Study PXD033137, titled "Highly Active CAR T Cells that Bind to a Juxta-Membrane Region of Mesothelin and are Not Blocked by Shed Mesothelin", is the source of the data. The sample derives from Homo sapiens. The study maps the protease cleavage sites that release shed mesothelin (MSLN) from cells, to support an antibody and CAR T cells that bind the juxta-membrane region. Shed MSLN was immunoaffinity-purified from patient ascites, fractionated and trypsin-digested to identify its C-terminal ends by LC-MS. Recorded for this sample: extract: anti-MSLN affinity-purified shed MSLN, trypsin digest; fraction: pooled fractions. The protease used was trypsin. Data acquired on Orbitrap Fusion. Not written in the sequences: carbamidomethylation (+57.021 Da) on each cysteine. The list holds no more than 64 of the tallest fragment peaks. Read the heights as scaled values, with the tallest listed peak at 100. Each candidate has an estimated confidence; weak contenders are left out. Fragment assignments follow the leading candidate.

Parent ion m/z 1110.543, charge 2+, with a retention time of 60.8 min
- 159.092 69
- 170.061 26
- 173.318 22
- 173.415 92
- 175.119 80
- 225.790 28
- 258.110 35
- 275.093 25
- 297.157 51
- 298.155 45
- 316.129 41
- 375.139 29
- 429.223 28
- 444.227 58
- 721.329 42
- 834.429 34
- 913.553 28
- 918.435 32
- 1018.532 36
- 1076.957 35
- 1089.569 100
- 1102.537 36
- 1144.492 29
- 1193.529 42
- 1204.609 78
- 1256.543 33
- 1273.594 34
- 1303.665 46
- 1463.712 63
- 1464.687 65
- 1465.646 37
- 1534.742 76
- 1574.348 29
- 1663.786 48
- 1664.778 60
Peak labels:
  159.092 imm W
  175.119 y1+
  258.110 int(DAA)
  298.155 b2-NH3+
  316.129 int(WE)
  444.227 b3+
  721.329 y6+
  834.429 y7+
  1018.532 y9+
  1089.569 y10+
  1204.609 y11+
  1256.543 b11-NH3+
  1273.594 b11+
  1303.665 y12+
  1463.712 y13+
  1534.742 y14+
  1663.786 y15+
  1664.778 y15+ isotope
Suggested sequence: KWELEACVDAALLATQMDR (confidence 99%)
Molecular formula: C95H154N26O31S2; Source protein: Mesothelin (MSLN, Q13421); Protein positions: 320-338; Protein's organism: Homo sapiens; Order not fixed by the main ion series: K1-E3, A14-D18